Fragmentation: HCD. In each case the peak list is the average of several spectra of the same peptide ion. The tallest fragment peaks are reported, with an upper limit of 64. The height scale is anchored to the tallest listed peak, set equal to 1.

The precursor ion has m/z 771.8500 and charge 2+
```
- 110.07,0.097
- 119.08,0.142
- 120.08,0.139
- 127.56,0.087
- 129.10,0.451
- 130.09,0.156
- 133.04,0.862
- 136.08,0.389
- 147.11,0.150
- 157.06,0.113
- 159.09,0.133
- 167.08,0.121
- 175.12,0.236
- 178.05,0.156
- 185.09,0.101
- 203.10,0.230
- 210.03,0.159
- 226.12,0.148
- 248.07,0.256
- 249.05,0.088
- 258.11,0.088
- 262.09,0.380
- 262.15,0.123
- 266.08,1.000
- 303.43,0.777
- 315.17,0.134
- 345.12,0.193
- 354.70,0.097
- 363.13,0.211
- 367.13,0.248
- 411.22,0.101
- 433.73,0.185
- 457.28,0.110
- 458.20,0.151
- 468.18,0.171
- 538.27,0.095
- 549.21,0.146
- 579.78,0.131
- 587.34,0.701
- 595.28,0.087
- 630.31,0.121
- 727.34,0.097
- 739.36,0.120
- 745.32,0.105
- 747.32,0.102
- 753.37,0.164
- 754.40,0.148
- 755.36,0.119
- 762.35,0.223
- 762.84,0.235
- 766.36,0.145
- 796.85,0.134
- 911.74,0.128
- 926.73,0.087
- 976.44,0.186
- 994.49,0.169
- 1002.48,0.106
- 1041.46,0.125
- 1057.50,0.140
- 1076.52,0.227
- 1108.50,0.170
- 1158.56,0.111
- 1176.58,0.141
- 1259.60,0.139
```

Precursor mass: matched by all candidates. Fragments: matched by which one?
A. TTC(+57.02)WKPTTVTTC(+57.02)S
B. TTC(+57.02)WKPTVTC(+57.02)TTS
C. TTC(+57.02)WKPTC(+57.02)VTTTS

A fits best. Matched b and y ions: 10 for A, 6 for B and 4 for C.

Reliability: confident
Fragment matches: 133.04 (C(cam) immonium); 159.09 (W immonium); 185.09 (b2-18); 203.10 (b2); 248.07 (y2-18); 266.08 (y2); 345.12 (b3-18); 363.13 (b3); 367.13 (y3); 468.18 (y4); 538.27 (b9^2+); 549.21 (b4); 579.78 (b10-18^2+); 630.31 (b11-18^2+); 762.84 (prec-18^2+); 976.44 (b8); 994.49 (y9); 1158.56 (b10-18); 1176.58 (b10); 1259.60 (b11-18)